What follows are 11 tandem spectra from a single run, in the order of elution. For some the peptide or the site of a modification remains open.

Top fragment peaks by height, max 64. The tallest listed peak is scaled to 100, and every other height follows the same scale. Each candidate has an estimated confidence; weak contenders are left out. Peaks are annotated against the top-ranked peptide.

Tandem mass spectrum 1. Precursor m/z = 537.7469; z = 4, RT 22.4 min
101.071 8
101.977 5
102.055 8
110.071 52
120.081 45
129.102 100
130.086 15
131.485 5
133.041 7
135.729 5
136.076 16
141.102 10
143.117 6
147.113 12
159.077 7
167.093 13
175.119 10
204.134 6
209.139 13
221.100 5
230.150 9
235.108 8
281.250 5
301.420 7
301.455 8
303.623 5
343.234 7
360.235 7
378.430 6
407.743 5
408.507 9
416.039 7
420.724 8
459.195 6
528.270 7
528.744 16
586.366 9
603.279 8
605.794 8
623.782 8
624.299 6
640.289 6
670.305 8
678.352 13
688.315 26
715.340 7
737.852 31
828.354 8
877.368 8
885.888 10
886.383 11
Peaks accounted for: [(147.113, "y1 +K"), (343.234, "y3 +PV"), (586.366, "y5 +SR"), (885.888, "y16²⁺"), (230.150, "b2 +TK"), (129.102, "y1-H2O"), (130.086, "y1-NH3"), (877.368, "y16-NH3²⁺"), (102.055, "imm E"), (110.071, "imm H"), (120.081, "imm F"), (886.383, "y16²⁺ M+1")]
Candidate peptides:
  TKFDSDDEHDENGASRPVK picked at isotope +1 (confidence 0.70)
  TKFDSDDEHDEN[Deamidated]GASRPVK (confidence 0.15)

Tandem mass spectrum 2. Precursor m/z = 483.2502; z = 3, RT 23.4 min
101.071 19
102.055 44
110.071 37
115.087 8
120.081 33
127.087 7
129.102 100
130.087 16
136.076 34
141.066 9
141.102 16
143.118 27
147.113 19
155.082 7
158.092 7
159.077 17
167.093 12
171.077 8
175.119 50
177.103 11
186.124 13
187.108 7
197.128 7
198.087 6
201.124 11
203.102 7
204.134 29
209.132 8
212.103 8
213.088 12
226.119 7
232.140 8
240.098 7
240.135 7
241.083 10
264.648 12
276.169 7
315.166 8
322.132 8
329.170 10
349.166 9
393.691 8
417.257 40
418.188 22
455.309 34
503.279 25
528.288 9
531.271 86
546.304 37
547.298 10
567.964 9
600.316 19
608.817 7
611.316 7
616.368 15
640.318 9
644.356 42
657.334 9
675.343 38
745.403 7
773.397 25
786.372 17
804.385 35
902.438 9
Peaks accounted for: [(175.119, "y1 +R"), (417.257, "y4 +GGK"), (209.132, "y4²⁺"), (546.304, "y5 +E"), (675.343, "y6 +E"), (804.385, "y7 +E"), (418.188, "b3 +[Carbamyl]-RMS"), (531.271, "b4 +L"), (644.356, "b5 +I"), (773.397, "b6 +E"), (902.438, "b7 +E"), (158.092, "y1-NH3"), (528.288, "y5-H2O"), (264.648, "y5-H2O²⁺"), (657.334, "y6-H2O"), (329.170, "y6-H2O²⁺"), (786.372, "y7-H2O"), (393.691, "y7-H2O²⁺"), (503.279, "a4"), (745.403, "a6"), (102.055, "imm E")]
Candidate peptides:
  [Carbamyl]-RMSLIEEEGGKR (confidence 0.60)

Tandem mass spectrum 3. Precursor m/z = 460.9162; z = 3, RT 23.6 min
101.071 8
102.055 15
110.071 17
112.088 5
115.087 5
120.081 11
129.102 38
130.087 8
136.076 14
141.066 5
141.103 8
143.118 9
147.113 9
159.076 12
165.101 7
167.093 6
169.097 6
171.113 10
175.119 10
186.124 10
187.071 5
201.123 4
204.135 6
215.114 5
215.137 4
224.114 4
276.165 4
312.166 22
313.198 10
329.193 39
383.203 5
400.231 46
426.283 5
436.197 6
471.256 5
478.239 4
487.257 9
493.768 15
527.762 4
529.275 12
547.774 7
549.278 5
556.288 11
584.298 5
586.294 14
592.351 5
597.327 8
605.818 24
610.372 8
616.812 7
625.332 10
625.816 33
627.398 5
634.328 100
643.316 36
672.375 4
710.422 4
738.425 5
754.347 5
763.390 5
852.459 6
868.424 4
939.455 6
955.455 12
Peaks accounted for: no ion series assigned
Candidate peptides: unknown

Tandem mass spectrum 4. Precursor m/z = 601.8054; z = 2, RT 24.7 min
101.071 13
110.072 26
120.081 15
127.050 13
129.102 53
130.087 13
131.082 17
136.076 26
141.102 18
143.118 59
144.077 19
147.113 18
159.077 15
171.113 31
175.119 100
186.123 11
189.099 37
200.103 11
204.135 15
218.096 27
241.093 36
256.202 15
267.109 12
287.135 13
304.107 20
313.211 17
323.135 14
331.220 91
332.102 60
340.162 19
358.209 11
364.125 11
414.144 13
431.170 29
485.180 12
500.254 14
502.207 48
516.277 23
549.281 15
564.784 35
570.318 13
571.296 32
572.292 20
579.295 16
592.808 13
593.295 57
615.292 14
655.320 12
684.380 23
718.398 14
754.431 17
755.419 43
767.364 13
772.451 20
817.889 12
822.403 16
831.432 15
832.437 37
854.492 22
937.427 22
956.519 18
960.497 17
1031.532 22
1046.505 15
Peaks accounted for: [(175.119, "y1 +R"), (331.220, "y2 +R"), (772.451, "y7"), (1031.532, "y9 +C[Carbamidomethyl]V"), (516.277, "y9²⁺"), (332.102, "b2 +[Carbamidomethyl]-NC[Carbamidomethyl]"), (431.170, "b3 +V"), (502.207, "b4 +A"), (615.292, "b5 +I"), (313.211, "y2-H2O"), (500.254, "y4-NH3"), (571.296, "y5-NH3"), (684.380, "y6-NH3"), (754.431, "y7-H2O"), (755.419, "y7-NH3"), (854.492, "y8-NH3"), (414.144, "b3-NH3"), (485.180, "b4-NH3"), (144.077, "a1"), (304.107, "a2"), (592.808, "parent-H2O²⁺"), (593.295, "parent-NH3²⁺"), (143.118, "int VA-CO"), (171.113, "int VA")]
Candidate peptides:
  [Carbamidomethyl]-NC[Carbamidomethyl]VAIAADRR (confidence 0.85)
Order taken from the database: A6-D8

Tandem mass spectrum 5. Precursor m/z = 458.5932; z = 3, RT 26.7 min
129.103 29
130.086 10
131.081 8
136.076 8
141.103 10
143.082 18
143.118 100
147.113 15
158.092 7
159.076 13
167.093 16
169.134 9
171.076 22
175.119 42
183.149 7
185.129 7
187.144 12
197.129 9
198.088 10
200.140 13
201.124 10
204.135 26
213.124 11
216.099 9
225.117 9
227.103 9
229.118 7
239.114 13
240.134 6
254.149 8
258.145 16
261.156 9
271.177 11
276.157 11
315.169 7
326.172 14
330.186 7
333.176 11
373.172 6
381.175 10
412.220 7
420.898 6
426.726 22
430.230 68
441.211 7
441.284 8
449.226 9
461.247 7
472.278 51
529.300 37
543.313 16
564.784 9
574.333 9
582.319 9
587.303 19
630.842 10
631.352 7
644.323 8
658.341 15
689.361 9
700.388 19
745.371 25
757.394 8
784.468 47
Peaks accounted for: [(175.119, "y1 +R"), (461.247, "y4 +TGQ"), (574.333, "y5 +L"), (784.468, "y7 +PL"), (582.319, "y10²⁺ +ANH[Carbamidomethyl]"), (630.842, "y11²⁺ +P"), (420.898, "y11³⁺"), (158.092, "y1-NH3"), (183.149, "a2")]
Candidate peptides:
  LPANH[Carbamidomethyl]PLLTGQR (confidence 0.30)
  [Carbamidomethyl]-LPANHPLLTGQR (confidence 0.05)

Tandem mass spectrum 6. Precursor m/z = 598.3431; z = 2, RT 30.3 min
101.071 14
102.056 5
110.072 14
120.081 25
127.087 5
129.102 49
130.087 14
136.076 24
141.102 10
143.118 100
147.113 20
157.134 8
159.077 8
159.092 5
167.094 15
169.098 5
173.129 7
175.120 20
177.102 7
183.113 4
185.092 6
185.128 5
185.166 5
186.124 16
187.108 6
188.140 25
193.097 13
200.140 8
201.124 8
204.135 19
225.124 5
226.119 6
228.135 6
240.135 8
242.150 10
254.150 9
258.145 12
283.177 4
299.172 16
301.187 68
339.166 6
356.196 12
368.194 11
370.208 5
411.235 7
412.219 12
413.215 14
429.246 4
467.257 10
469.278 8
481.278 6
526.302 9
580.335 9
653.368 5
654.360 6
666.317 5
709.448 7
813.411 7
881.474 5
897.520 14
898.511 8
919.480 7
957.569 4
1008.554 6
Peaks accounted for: [(147.113, "y1 +K"), (204.135, "y2 +G"), (301.187, "y3 +P"), (429.246, "y4 +Q"), (897.520, "y8"), (299.172, "b2 +[Carbamidomethyl]-LQ"), (413.215, "b3 +N"), (526.302, "b4 +L"), (654.360, "b5 +Q"), (129.102, "y1-H2O"), (130.087, "y1-NH3"), (186.124, "y2-H2O"), (187.108, "y2-NH3"), (283.177, "y3-H2O"), (411.235, "y4-H2O"), (412.219, "y4-NH3"), (653.368, "y6-NH3"), (1008.554, "y9-NH3"), (143.118, "a1"), (356.196, "int QNL"), (370.208, "int QLQ"), (469.278, "int NLQL"), (101.071, "imm Q")]
Candidate peptides:
  [Carbamidomethyl]-LQNLQLQPGK (confidence 0.75)

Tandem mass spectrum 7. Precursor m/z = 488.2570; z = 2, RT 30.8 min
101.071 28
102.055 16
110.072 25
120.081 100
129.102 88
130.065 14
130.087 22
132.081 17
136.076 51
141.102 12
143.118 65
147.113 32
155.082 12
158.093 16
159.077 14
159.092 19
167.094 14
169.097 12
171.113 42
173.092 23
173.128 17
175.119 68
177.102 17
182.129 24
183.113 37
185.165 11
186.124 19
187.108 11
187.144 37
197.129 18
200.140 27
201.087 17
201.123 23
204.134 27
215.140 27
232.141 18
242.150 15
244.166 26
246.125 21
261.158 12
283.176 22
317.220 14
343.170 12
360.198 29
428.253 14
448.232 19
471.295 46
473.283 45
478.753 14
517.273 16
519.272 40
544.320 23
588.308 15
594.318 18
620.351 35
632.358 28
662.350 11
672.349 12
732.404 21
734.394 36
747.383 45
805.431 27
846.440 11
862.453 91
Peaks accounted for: [(175.119, "y1 +R"), (448.232, "y3 +LC[Carbamidomethyl]"), (519.272, "y4 +A"), (632.358, "y5 +L"), (747.383, "y6 +D"), (158.093, "y1-NH3"), (101.071, "a1"), (200.140, "a2"), (478.753, "parent-H2O²⁺")]
Candidate peptides:
  QVDLALC[Carbamidomethyl]R picked at isotope +1 (confidence 0.98)
Order taken from the database: Q1-V2, L6-C7

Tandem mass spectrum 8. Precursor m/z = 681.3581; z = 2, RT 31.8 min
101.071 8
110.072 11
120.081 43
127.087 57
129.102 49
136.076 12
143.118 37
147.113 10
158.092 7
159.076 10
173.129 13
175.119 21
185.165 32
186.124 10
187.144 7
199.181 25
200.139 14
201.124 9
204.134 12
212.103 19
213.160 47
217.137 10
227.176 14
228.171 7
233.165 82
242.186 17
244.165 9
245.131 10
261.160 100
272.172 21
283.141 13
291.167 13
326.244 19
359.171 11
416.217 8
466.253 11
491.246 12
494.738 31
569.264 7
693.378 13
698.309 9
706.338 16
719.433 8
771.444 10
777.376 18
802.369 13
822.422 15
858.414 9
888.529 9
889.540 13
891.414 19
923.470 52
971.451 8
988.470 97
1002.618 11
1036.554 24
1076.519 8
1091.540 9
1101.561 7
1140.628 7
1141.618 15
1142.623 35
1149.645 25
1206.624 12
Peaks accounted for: [(204.134, "y1 +K[Carbamidomethyl]"), (291.167, "y2 +S"), (491.246, "y4 +AE"), (706.338, "y6 +SQ"), (777.376, "y7 +A"), (891.414, "y8 +N"), (988.470, "y9 +P"), (494.738, "y9²⁺"), (1101.561, "y10 +I"), (261.160, "b2 +FL"), (186.124, "y1-H2O"), (971.451, "y9-NH3"), (233.165, "a2"), (283.141, "int PNA"), (569.264, "int PNASQA"), (101.071, "imm Q"), (120.081, "imm F")]
Candidate peptides:
  FLIPNASQAESK[Carbamidomethyl] (confidence 0.45)
  FLIPNASQAE[Carbamidomethyl]SK (confidence 0.15)

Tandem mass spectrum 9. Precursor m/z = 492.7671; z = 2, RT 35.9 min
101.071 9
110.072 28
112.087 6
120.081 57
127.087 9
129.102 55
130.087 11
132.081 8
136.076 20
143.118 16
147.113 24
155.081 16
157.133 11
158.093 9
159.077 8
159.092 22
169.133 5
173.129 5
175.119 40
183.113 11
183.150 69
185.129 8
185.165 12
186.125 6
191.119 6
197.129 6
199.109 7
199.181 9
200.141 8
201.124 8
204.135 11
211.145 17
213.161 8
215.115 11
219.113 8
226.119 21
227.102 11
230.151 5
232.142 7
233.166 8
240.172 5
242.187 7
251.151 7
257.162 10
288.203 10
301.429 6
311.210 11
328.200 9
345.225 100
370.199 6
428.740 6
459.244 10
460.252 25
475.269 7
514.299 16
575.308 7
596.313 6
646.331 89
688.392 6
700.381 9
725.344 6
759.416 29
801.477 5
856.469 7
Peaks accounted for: no ion series assigned
Candidate peptides: not identified

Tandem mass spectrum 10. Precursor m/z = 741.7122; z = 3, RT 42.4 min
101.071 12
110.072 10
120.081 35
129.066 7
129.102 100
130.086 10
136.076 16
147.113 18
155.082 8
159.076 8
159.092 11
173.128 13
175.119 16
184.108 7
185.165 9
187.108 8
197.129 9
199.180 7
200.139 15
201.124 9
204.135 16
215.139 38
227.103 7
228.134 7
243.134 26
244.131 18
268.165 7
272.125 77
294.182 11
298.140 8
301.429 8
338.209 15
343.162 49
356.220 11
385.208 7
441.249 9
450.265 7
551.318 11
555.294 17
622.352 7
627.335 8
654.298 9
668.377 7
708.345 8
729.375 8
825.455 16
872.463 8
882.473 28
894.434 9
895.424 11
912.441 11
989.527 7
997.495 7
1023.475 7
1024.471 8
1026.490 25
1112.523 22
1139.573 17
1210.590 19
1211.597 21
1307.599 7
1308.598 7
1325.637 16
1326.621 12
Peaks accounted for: no ion series assigned
Candidate peptides: no confident match

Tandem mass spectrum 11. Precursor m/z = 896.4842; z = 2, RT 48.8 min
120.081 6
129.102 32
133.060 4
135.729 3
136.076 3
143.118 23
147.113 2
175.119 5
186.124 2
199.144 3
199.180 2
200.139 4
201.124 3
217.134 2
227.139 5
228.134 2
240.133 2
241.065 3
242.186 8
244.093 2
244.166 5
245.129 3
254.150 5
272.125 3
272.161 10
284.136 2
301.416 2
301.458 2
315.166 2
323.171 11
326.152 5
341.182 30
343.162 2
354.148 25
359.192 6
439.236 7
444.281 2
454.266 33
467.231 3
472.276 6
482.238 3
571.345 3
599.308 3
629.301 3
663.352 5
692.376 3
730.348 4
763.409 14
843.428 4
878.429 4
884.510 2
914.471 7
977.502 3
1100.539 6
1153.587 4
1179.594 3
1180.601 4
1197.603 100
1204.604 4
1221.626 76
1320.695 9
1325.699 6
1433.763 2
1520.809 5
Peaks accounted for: [(175.119, "y1 +R"), (692.376, "y5"), (763.409, "y6 +A"), (878.429, "y7 +D"), (977.502, "y8 +V"), (1221.626, "y10 +PF"), (1320.695, "y11 +V"), (1520.809, "y13 +SL"), (272.161, "b2 +[Carbamidomethyl]-LT"), (359.192, "b3 +S"), (472.276, "b4 +L"), (571.345, "b5 +V"), (1204.604, "y10-NH3"), (254.150, "b2-H2O"), (341.182, "b3-H2O"), (454.266, "b4-H2O"), (143.118, "a1"), (244.166, "a2"), (444.281, "a4"), (201.124, "int SL"), (217.134, "int PF-CO"), (245.129, "int PF"), (120.081, "imm F")]
Candidate peptides:
  [Carbamidomethyl]-LTSLVPFVDAFQLER (confidence 0.70)

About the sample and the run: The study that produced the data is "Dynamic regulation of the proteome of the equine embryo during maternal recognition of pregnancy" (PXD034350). The sample derives from Equus caballus. Recorded for this sample: material: embryo (conceptus). The protein sample was treated with trypsin for digestion. Note that the data were acquired on Q Exactive HF with HCD fragmentation.